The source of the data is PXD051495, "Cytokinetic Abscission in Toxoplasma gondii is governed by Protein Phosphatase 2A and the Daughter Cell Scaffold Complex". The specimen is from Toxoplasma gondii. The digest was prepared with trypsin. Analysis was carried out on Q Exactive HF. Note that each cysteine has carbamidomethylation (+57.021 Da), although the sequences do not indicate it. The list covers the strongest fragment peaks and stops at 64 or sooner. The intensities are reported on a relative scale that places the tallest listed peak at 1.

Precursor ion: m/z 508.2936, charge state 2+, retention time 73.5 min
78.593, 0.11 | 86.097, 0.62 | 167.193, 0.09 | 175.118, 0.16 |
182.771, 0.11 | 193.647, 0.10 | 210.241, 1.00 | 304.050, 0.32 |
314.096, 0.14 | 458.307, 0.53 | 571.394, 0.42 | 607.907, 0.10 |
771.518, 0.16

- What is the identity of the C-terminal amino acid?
  Residue: arginine (R).

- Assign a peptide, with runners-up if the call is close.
  EDSLLGLIR, high

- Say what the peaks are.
  86.097: imm(L/I); 175.118: y1; 314.096: b3-H2O; 458.307: y4; 571.394: y5; 771.518: y7

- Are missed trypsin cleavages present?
  It has none.